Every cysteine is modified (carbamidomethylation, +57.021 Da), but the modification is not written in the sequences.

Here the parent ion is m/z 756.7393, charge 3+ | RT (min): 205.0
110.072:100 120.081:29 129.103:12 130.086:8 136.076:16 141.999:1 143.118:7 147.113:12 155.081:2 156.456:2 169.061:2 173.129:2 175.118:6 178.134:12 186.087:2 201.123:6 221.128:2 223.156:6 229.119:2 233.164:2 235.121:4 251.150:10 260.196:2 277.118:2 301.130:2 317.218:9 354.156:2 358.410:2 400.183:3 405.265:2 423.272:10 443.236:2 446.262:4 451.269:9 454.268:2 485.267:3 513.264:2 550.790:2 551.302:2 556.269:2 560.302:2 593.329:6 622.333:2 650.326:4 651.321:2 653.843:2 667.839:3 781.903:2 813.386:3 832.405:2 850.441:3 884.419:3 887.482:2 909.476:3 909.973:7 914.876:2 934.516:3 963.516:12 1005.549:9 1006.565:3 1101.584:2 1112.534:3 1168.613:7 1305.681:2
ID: LSLHPGSSALHYAVELFEGLK
Chance of being right: 99%
Modifications: none
Formula: C105H162N26O30
Theoretical neutral mass: 2267.1950 Da
Error: +0.5 ppm
Intensity explained: 77%
Bonds covered: 13 of 20
Order taken from the database: L1-S2, L3-H4, P5-A9, V14-E15
Peak assignments: y1 (147.113) | y2 (260.196) | y3 (317.218) | y4 (446.262) | y5 (593.329) | y8 (934.516) | y9 (1005.549) | y10 (1168.613) | y11 (1305.681) | y17^2 (909.476) | b2 (201.123) | b4 (451.269) | b9 (850.441) | b10 (963.516) | b11^2 (550.790) | b13^2 (667.839) | b15^2 (781.903) | y1-18 (129.103) | y1-17 (130.086) | a2 (173.129) | a4 (423.272) | PG internal (155.081) | LH-28 internal (223.156) | VE internal (229.119) | HP internal (235.121) | LH internal (251.150) | FE internal (277.118) | HY internal (301.130) | PGSSA internal (400.183) | PGSSAL internal (513.264) | H immonium (110.072) | F immonium (120.081) | Y immonium (136.076)

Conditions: Source organism: Homo sapiens. Experimental condition: strain: HUVEC (primary human umbilical vein endothelial cells); material: endothelial cells; extract: cytoplasmic protein fraction; treatment: untreated control; method: Q Exactive, data-dependent acquisition, label-free. The method of fragmentation was HCD.